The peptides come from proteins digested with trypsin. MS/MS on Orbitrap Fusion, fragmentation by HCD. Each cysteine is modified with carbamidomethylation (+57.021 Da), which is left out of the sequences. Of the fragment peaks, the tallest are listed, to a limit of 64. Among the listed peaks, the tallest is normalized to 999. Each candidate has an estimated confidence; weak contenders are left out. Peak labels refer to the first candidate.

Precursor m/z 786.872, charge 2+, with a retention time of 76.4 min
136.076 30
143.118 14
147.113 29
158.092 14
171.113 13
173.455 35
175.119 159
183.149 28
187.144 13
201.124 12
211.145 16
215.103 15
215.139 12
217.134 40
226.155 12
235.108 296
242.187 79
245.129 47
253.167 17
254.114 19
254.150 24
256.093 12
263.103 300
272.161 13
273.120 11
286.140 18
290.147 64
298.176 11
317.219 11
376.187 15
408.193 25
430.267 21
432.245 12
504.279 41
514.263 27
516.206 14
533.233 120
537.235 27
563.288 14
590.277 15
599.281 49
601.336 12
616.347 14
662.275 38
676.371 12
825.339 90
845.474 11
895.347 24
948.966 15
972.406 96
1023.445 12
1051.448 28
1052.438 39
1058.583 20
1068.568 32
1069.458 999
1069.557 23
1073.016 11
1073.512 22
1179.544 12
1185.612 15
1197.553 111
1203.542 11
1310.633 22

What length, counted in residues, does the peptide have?
Peptide length = 13 residues.

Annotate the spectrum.
136.076 = Y immonium | 158.092 = y1-NH3 | 175.119 = y1 | 217.134 = int(PF-CO) | 226.155 = int(KP) | 235.108 = a2 | 242.187 = int(IK) | 245.129 = int(PF) | 263.103 = b2 | 273.120 = y2-NH3 | 290.147 = y2 | 376.187 = b3 | 408.193 = int(PFY) | 504.279 = b4 | 516.206 = y5-NH3 | 533.233 = y5 | 537.235 = int(PFYE) | 590.277 = y10-H2O++ | 599.281 = y10++ | 601.336 = b5 | 662.275 = y6 | 825.339 = y7 | 972.406 = y8 | 1051.448 = y9-H2O | 1052.438 = y9-NH3 | 1069.458 = y9 | 1179.544 = y10-H2O | 1197.553 = y10 | 1310.633 = y11

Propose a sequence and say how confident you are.
DFIKPFYEGGEDR (99%)

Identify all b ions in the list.
b2, b3, b4 and b5.

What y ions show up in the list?
y1, y2, y5, y6, y7, y8, y9, y10 and y11.

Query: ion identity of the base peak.
Peak at m/z 1069.458, assigned y9: the last 9 residues (PFYEGGEDR), charge 1+.